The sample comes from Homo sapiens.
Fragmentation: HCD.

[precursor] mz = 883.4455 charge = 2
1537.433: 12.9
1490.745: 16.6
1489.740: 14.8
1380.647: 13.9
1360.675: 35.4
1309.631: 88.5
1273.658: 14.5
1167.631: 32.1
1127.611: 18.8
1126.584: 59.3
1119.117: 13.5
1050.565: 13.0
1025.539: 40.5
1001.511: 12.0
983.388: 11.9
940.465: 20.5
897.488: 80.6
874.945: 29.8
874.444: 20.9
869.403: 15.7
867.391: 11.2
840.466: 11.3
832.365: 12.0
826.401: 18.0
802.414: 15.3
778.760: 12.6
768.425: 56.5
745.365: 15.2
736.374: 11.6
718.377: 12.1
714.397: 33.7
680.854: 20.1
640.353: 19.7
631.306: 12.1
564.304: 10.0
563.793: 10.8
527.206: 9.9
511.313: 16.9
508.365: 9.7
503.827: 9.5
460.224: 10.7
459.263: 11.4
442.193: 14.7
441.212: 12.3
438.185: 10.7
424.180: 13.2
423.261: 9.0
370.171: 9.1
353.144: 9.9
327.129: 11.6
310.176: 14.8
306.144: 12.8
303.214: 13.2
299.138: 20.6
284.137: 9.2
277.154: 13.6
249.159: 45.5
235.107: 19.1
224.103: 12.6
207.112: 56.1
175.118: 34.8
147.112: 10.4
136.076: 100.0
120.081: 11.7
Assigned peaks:
ion	m/z
y1	175.118
y2	303.214
y4	511.313
y5	640.353
y7	840.466
y8	897.488
y9	1025.539
y10	1126.584
y10^2	563.793
y11	1273.658
y12	1360.675
y12^2	680.854
y13	1489.740
y13^2	745.365
b2	277.154
b7	869.403
y13-H2O^2	736.374
a2	249.159
p-H2O^2	874.444
p-NH3^2	874.945
int SF-CO	207.112
int SF	235.107
imm(F)	120.081
imm(Y)	136.076
y13 isotope	1490.745
Best hit: YIESFTQGSIEAHKR (firm)
PTMs: none
Mass error: -1.7 ppm
Intensity explained: 53%
Species: Homo sapiens
Order not shown by the fragments: Y1-I2, S9-I10, A12-H13